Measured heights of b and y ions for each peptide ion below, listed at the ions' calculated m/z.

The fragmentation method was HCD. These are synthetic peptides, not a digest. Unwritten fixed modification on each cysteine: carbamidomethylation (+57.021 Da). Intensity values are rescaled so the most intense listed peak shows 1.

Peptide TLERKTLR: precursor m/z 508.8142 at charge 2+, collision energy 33
175.119/1.000 <y1>
215.139/0.310 <b2>
288.203/0.100 <y2>
337.227/0.620 <y5 2+>
389.251/0.150 <y3>
401.748/0.160 <y6 2+>
517.346/0.290 <y4>
628.378/0.110 <b5>
729.425/0.120 <b6>
842.509/0.450 <b7>

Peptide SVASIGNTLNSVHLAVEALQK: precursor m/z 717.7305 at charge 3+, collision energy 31
147.113/0.088 <y1>
187.108/0.824 <b2>
258.145/0.428 <b3>
275.171/0.132 <y2>
345.177/0.198 <b4>
388.255/0.088 <y3>
458.261/0.011 <b5>
459.293/0.143 <y4>
504.795/0.077 <y9 2+>
588.335/0.132 <y5>
597.846/0.033 <y11 2+>
654.867/0.110 <y12 2+>
687.404/0.099 <y6>
711.409/0.154 <y13 2+>
758.441/0.187 <y7>
761.933/0.165 <y14 2+>
818.954/0.165 <y15 2+>
847.465/1.000 <y16 2+>
871.525/0.143 <y8>
904.007/0.253 <y17 2+>
939.010/0.066 <b19 2+>
947.523/0.253 <y18 2+>
957.500/0.011 <b10>
983.042/0.341 <y19 2+>
1008.584/0.297 <y9>
1107.652/0.077 <y10>
1194.684/0.088 <y11>
1308.727/0.132 <y12>
1421.811/0.055 <y13>

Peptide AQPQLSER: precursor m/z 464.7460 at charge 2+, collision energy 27
175.119/0.020 <y1>
200.103/0.300 <b2>
365.198/0.860 <y6 2+>
391.194/0.030 <y3>
504.278/0.080 <y4>
632.336/0.040 <y5>
729.389/1.000 <y6>

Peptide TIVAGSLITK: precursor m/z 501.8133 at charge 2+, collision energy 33
147.113/0.070 <y1>
215.139/0.750 <b2>
248.160/0.180 <y2>
314.207/0.120 <b3>
361.245/0.170 <y3>
394.747/0.020 <y8 2+>
442.266/0.110 <b5>
474.329/0.050 <y4>
561.361/0.040 <y5>
618.382/0.370 <y6>
642.382/0.020 <b7>
689.419/0.600 <y7>
788.488/1.000 <y8>

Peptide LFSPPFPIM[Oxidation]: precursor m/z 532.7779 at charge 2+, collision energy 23
166.053/0.840 <y1>
261.160/0.260 <b2>
279.137/0.100 <y2>
348.192/0.170 <b3>
376.190/1.000 <y3>
542.297/0.070 <b5>
620.311/0.150 <y5>
689.366/0.550 <b6>
717.364/0.420 <y6>
786.419/0.040 <b7>
804.396/0.360 <y7>
899.503/0.290 <b8>

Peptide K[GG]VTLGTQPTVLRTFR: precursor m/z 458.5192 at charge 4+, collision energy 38
175.119/0.130 <y1>
322.187/0.020 <y2>
330.535/0.040 <y8 3+>
342.214/0.060 <b2>
346.714/0.030 <y5 2+>
396.248/0.050 <y6 2+>
423.235/0.050 <y3>
443.261/0.140 <b3>
446.772/0.170 <y7 2+>
495.298/1.000 <y8 2+>
556.345/0.040 <b4>
559.327/0.050 <y9 2+>
579.336/0.020 <y4>
609.851/0.030 <y10 2+>
613.367/0.070 <b5>
638.362/0.110 <y11 2+>
692.420/0.010 <y5>
694.904/0.020 <y12 2+>
714.414/0.030 <b6>
892.536/0.010 <y7>
989.589/0.020 <y8>

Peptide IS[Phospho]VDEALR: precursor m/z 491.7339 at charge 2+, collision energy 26
175.119/0.160 <y1>
281.090/0.290 <b2>
288.203/0.100 <y2>
302.158/0.020 <y5 2+>
351.693/0.030 <y6 2+>
359.240/0.230 <y3>
488.283/0.370 <y4>
495.185/0.020 <b4>
603.310/1.000 <y5>
702.378/0.680 <y6>
869.376/0.760 <y7>

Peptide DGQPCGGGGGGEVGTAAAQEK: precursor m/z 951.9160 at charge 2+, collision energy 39
147.113/0.260 <y1>
173.056/0.340 <b2>
276.155/0.370 <y2>
301.114/0.310 <b3>
398.167/0.050 <b4>
404.214/0.320 <y3>
475.251/0.790 <y4>
546.288/0.620 <y5>
617.325/0.500 <y6>
672.241/0.040 <b7>
718.373/0.220 <y7>
729.262/0.500 <b8>
775.394/1.000 <y8>
801.862/0.160 <y18 2+>
874.463/0.370 <y9>
1003.505/0.090 <y10>
1060.527/0.120 <y11>
1117.548/0.140 <y12>
1174.570/0.210 <y13>
1231.591/0.130 <y14>
1288.613/0.160 <y15>
1345.634/0.270 <y16>
1505.665/0.090 <y17>
1602.718/0.040 <y18>

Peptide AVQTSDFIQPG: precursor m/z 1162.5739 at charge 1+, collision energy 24
299.171/0.050 <b3>
301.151/0.060 <y3>
400.219/0.050 <b4>
487.251/0.030 <b5>
602.278/0.160 <b6>
749.346/0.610 <b7>
763.362/0.120 <y7>
862.430/1.000 <b8>
990.489/0.900 <b9>
1087.542/0.060 <b10>

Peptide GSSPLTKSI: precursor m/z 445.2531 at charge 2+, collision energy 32
132.102/0.100 <y1>
145.061/0.060 <b2>
219.134/0.090 <y2>
329.710/1.000 <y6 2+>
347.229/0.190 <y3>
373.226/0.090 <y7 2+>
448.277/0.380 <y4>
561.361/0.280 <y5>
658.413/0.400 <y6>
745.445/0.050 <y7>
758.404/0.030 <b8>